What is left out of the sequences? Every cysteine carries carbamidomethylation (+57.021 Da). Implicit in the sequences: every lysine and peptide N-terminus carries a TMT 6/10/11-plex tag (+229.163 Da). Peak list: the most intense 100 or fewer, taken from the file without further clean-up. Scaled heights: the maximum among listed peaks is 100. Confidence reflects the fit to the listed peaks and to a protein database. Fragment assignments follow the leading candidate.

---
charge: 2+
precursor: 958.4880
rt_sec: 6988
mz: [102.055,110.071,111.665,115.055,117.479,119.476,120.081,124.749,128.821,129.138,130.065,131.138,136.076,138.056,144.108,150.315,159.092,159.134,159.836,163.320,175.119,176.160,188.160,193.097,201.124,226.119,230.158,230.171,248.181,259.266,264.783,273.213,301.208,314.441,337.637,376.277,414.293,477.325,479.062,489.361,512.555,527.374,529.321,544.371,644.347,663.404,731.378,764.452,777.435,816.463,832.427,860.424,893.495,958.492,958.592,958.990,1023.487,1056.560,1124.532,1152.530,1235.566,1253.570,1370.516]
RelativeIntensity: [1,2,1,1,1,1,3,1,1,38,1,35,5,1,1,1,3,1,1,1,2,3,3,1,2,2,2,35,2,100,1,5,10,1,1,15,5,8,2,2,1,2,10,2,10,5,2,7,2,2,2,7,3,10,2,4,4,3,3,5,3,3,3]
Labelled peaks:
- 376.28: y(1)
- 477.33: y(2)
- 663.40: y(3)
- 764.45: y(4)
- 893.50: y(5)
- 1056.56: y(6)
- 301.21: b(1)
- 414.29: b(2)
- 529.32: b(3)
- 644.35: b(4)
- 731.38: b(5)
- 860.42: b(6)
- 1023.49: b(7)
- 1152.53: b(8)
- 1253.57: b(9)
- 1235.57: b(9)-H2O
- 273.21: a(1)
- 832.43: a(6)
- 1124.53: a(8)
- 958.49: precursor++
- 102.06: imm. E
- 136.08: imm. Y
- 159.09: imm. W
- 230.17: tag ion
- 129.14: reporter ion
- 131.14: reporter ion
- 958.99: precursor++ M+1
First choice: ALDDSEYETWTK, confident
Modifications: only the fixed ones
Formula: C80[13C]8H132N16[15N]2O29
Theoretical neutral mass: 1914.9617 Da
Error: -0.1 ppm
Backbone bonds with an ion: 11 of 11
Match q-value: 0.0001
Protein: Spore coat protein S (cotS, P46914)
Protein positions: 193-204
Observed mass: 1914.961 Da

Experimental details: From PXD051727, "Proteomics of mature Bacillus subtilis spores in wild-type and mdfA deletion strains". Derived from Bacillus subtilis PY79. Recorded for this sample: strain: PY79; material: mature spores; extract: high pH reversed-phase peptide fraction; fraction: 3. Enzyme used for proteolysis: trypsin. MS used: Orbitrap Fusion.